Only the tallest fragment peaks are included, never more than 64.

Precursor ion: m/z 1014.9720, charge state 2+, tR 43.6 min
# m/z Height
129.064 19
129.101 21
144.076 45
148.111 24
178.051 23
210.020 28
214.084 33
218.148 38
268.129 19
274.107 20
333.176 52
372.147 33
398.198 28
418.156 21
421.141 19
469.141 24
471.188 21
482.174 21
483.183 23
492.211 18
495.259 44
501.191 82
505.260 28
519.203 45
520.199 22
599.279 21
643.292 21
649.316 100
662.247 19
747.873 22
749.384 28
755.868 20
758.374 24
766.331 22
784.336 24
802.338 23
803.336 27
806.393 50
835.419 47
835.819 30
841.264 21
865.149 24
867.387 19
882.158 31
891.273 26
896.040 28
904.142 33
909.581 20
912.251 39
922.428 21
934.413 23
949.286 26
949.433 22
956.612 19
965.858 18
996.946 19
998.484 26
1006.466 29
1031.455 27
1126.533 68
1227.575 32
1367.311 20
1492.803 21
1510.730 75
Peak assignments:
* 129.101 = y1-H2O
* 218.148 = y2
* 274.107 = b3
* 333.176 = y3
* 418.156 = b5
* 501.191 = b6-H2O
* 505.260 = y5
* 519.203 = b6
* 649.316 = y7
* 755.868 = y16(2+)
* 784.336 = b9-H2O
* 806.393 = y17(2+)
* 835.419 = y9
* 998.484 = y10
* 1006.466 = p-NH3(2+)
* 1031.455 = b12
* 1126.533 = y12
* 1227.575 = y13
* 1510.730 = y16
Sequence: GESGSTPSVTGAYSVGSATDAK
How sure: almost certain, 99%
Calculated mass: 2027.9284 Da
Precursor mass error: +0.5 ppm
Measured neutral mass: 2027.929 Da
Order not fixed by the main ion series: G1-S3, G4-S5, P7-V9, G11-A12, S14-V15, G16-S17, A18-T19, A21-K22

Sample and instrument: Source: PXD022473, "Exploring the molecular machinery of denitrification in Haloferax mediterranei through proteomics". Taxonomy: Haloferax mediterranei ATCC 33500. Conditions of this sample: strain: R-4 (ATCC 33500); material: membrane fraction (detergent micelles); genotype: wild type; treatment: anaerobic with 50 mM nitrate (denitrifying); time: 6 days anaerobic incubation; medium: 20% salt water with 0.5% yeast extract; extract: Triton X-100 solubilised membrane proteins; method: reversed-phase peptide LC, positive ESI QTOF, Auto MS/MS. Digestion enzyme: trypsin. The data were collected using CID fragmentation.